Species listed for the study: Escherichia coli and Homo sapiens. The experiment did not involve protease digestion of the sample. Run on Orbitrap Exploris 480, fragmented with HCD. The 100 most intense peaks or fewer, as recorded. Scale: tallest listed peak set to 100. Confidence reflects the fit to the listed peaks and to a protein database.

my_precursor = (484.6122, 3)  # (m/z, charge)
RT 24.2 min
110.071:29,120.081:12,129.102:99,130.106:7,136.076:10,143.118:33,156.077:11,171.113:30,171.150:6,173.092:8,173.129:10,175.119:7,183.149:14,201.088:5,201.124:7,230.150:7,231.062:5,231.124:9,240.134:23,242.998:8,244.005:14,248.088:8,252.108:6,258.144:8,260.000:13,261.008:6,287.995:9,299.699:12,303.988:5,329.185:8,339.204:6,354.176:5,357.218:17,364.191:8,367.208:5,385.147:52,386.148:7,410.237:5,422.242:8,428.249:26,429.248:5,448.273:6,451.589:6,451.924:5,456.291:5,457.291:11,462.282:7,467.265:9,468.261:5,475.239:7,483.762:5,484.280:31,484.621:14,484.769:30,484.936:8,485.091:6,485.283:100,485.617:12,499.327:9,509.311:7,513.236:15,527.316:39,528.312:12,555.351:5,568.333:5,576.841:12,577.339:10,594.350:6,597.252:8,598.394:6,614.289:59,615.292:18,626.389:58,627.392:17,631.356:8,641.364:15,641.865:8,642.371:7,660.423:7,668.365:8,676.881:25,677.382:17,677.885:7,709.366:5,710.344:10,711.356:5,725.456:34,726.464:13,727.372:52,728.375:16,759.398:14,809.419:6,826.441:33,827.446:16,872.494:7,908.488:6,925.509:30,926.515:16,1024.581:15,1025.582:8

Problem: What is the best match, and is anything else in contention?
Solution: {"VAEKVVVITKHND": 0.99}

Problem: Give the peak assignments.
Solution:
ion	m/z
imm H	110.071
a2	143.118
b2	171.113
internal-AE-CO	173.092
internal-AE	201.088
internal-TK	230.150
y2-NH3	231.062
internal-EK-H2O	240.134
y2	248.088
internal-HN	252.108
internal-EK	258.144
y6^2+	364.191
internal-TKH	367.208
y3	385.147
y3 isotope	386.148
b4-H2O	410.237
b4	428.249
y12^3+	451.589
y12^3+ isotope	451.924
a5	499.327
b5-H2O	509.311
b5	527.316
y10-NH3^2+	568.333
y10^2+	576.841
y10^2+ isotope	577.339
a6	598.394
y5	614.289
y5 isotope	615.292
b6	626.389
b6 isotope	627.392
y11^2+	641.364
y11^2+ isotope	641.865
y11^2+ 2nd isotope	642.371
y12-NH3^2+	668.365
y12^2+	676.881
y12^2+ isotope	677.382
y12^2+ 2nd isotope	677.885
y6-H2O	709.366
y6-NH3	710.344
b7	725.456
b7 isotope	726.464
y6	727.372
y6 isotope	728.375
y7-NH3	809.419
y7	826.441
y7 isotope	827.446
y8-NH3	908.488
y8	925.509
y8 isotope	926.515
y9	1024.581
y9 isotope	1025.582